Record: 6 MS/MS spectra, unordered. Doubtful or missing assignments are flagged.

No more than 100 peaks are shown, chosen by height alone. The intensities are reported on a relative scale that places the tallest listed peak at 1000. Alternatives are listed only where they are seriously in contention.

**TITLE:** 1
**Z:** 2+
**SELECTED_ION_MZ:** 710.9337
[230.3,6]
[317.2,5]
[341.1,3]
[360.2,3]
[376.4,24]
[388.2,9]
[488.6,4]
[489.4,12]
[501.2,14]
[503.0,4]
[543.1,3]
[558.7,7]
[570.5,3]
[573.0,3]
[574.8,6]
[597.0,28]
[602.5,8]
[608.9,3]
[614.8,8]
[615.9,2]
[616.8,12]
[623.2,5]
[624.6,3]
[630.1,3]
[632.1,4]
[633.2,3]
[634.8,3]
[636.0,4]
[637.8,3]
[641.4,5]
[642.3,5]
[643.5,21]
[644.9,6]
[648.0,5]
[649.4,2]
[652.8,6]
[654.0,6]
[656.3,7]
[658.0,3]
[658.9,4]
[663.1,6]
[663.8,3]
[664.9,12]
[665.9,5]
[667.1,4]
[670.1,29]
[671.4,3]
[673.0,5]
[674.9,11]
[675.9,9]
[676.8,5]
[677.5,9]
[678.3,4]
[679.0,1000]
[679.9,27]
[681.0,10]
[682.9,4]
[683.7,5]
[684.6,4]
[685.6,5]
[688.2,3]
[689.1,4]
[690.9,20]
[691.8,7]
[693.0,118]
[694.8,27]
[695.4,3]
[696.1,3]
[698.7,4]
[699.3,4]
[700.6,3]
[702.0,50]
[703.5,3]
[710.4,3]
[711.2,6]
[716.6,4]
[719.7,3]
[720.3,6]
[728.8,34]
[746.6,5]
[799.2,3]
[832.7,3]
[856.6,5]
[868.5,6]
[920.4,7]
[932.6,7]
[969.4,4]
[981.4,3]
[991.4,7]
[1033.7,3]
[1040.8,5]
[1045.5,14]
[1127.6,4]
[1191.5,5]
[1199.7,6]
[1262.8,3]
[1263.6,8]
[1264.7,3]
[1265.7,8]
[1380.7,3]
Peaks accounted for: no ion series assigned
First choice: no confident match

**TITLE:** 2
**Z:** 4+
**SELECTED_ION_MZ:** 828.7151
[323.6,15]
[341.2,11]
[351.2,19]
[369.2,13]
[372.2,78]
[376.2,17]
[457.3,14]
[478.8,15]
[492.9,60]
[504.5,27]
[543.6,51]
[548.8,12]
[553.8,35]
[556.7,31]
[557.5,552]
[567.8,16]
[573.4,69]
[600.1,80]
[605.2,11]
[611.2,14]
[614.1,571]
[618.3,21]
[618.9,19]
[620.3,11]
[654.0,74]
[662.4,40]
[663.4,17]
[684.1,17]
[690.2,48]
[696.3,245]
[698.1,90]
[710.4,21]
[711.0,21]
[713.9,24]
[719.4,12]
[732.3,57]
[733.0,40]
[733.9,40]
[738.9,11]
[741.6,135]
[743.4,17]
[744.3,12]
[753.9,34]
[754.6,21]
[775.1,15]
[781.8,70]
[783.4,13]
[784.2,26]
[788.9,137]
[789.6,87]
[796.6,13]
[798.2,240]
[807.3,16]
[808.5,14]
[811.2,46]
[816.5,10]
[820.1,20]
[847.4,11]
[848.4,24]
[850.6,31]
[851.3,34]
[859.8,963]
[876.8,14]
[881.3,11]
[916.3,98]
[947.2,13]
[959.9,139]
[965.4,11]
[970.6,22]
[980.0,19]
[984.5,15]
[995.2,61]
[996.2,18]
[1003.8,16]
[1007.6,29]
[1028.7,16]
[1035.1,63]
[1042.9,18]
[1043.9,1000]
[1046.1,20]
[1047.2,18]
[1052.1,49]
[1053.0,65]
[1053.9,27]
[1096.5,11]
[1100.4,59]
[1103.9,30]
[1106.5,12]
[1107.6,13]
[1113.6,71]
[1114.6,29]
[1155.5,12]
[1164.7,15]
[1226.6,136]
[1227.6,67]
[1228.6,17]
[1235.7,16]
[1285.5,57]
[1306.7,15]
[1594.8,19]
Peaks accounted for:
* 372.2 = b4 2+
* 492.9 = b7 2+
* 504.5 = y4 2+
* 553.8 = y5 2+
* 557.5 = b8 2+
* 614.1 = b9 2+
* 662.4 = b10 2+
* 696.3 = y15 3+
* 698.1 = b11 2+
* 741.6 = b12 2+
* 753.9 = y9 2+
* 788.9 = b13-H2O 2+
* 798.2 = b13 2+
* 811.2 = y10 2+
* 859.8 = y11 2+
* 916.3 = y12 2+
* 959.9 = y13 2+
* 1007.6 = y4
* 1043.9 = y15 2+
* 1100.4 = y16 2+
* 1103.9 = b19 2+
* 1113.6 = b8
* 1114.6 = b8 isotope
* 1226.6 = b9
* 1227.6 = b9 isotope
* 1285.5 = y20 2+
First choice: (tmt)-QRNDLGAEIPASLPNSLAEVC(cam)NK(tmt)K(tmt)
Confidence in the match: 0.98
Backbone bonds with an ion: 12 of 23
Species: Saccharomyces cerevisiae

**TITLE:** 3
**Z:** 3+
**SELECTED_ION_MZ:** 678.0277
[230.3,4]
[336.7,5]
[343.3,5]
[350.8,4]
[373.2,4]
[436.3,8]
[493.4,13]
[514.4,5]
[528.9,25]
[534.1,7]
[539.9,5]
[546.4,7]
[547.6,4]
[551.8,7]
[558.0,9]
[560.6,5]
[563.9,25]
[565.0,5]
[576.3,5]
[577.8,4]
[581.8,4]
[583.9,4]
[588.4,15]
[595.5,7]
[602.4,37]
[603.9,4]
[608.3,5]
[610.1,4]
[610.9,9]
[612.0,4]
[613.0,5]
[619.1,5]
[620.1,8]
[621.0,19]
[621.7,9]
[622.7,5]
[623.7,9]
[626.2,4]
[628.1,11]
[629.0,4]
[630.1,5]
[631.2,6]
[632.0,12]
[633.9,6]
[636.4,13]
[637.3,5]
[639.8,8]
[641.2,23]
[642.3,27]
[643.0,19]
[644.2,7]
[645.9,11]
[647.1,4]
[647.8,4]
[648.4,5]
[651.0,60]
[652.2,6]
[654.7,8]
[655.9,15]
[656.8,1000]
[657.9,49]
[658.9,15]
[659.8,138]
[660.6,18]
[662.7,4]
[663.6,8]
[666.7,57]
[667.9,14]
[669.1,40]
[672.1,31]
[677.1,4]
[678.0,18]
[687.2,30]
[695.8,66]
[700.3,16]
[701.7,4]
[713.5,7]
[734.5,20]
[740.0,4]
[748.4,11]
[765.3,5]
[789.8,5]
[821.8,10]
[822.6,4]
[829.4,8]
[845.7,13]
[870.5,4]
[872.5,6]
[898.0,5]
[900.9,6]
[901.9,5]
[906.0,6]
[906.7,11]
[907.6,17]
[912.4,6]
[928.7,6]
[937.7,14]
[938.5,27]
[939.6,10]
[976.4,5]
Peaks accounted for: no ion series assigned
First choice: unassigned

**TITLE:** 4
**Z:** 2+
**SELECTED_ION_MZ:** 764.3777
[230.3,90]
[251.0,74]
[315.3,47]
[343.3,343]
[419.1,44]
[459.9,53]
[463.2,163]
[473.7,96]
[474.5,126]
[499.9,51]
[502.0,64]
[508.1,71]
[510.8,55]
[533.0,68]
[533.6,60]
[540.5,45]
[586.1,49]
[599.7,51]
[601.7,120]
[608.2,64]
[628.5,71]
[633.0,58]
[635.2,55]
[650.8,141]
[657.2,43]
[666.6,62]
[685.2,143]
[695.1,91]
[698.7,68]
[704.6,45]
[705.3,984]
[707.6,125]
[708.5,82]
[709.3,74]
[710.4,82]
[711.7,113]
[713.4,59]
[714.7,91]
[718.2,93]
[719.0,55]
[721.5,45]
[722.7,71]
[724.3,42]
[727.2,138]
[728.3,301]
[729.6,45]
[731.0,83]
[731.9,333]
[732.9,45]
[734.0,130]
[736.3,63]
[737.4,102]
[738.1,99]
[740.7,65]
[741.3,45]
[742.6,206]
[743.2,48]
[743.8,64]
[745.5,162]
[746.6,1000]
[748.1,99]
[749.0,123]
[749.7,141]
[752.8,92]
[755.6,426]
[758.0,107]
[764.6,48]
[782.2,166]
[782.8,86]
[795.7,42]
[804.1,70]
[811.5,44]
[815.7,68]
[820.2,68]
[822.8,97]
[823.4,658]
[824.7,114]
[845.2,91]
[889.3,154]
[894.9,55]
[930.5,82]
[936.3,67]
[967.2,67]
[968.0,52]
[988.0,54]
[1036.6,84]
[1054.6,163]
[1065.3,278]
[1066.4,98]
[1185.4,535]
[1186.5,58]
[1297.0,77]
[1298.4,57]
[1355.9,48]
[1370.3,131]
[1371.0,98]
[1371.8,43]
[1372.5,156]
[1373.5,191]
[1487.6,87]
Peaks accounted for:
* 315.3 = a1
* 343.3 = b1
* 463.2 = y4
* 474.5 = b2
* 705.3 = y6
* 755.6 = prec-H2O 2+
* 820.2 = y7
* 823.4 = b5
* 1054.6 = y9
* 1185.4 = y10
* 1186.5 = y10 isotope
First choice: (tmt)-IMSFDIEC(cam)AGR
Confidence in the match: 0.99
Backbone bonds with an ion: 5 of 10
Species: Saccharomyces cerevisiae

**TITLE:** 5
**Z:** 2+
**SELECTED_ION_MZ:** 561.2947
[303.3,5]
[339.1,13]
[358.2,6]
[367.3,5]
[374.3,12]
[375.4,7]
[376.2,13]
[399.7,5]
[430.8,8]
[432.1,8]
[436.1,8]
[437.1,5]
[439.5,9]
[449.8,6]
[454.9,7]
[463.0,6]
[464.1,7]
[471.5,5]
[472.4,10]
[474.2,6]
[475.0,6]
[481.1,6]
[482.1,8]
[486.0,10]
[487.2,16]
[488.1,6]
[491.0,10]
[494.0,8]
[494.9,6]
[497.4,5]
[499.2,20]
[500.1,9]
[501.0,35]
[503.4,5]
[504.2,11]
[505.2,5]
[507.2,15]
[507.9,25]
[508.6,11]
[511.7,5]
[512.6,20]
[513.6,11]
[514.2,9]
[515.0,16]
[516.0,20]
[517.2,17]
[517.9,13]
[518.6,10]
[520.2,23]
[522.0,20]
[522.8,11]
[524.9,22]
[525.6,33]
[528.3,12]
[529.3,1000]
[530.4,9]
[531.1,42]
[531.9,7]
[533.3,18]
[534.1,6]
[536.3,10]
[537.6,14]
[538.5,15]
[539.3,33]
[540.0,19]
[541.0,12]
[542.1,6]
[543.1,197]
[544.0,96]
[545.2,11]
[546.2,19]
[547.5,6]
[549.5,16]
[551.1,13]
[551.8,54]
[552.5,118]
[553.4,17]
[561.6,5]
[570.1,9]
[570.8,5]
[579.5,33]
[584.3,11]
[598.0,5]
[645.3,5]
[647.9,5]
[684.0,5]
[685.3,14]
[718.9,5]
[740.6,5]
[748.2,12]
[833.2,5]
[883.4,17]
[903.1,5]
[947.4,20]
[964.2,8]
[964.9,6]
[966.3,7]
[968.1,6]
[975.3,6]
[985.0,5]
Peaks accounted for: no ion series assigned
First choice: no peptide assigned

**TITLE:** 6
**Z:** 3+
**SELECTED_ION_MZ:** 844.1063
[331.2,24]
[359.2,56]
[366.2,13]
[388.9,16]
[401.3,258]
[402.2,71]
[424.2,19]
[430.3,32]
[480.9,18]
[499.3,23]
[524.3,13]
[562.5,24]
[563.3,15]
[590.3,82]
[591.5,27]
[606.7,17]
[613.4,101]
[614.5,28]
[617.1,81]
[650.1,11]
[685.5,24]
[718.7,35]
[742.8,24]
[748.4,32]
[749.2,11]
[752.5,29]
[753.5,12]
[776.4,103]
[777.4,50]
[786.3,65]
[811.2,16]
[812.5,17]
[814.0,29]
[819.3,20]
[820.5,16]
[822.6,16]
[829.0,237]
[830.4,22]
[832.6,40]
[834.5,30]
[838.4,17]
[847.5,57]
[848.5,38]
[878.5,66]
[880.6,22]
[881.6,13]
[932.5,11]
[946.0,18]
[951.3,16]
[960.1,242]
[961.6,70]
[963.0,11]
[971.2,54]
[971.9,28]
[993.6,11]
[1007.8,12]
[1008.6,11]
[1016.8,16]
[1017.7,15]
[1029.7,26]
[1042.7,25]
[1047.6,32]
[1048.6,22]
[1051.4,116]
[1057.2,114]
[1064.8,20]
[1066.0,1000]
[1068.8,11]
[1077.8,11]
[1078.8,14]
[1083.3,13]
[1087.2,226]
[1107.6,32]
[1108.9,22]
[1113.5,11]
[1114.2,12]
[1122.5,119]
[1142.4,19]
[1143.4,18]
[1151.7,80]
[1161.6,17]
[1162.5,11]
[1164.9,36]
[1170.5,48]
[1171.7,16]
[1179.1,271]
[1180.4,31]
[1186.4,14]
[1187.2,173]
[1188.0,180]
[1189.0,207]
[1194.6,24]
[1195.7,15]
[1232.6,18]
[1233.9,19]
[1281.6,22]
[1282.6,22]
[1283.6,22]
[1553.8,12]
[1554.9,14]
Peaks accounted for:
* 331.2 = a1
* 359.2 = b1
* 401.3 = y3
* 430.3 = b2
* 499.3 = y4-NH3
* 590.3 = b3
* 591.5 = b3 isotope
* 613.4 = y5
* 614.5 = y5 isotope
* 617.1 = b9 2+
* 685.5 = y13 2+
* 748.4 = a4
* 776.4 = b4
* 777.4 = b4 isotope
* 847.5 = b5
* 848.5 = b5 isotope
* 880.6 = y7-NH3
* 881.6 = y7-NH3 isotope
* 971.2 = y18 2+
* 1047.6 = b7
* 1048.6 = b7 isotope
* 1051.4 = y19 2+
* 1107.6 = y10-NH3
* 1122.5 = b19 2+
* 1179.1 = b20 2+
First choice: (tmt)-EAC(cam)WAISNASSGGLQRPDIIR
Confidence in the match: 0.99
Backbone bonds with an ion: 12 of 20
Species: Saccharomyces cerevisiae

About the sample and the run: The sample analysed here came from Saccharomyces cerevisiae. The fragment scans are low resolution (about ±0.5 m/z).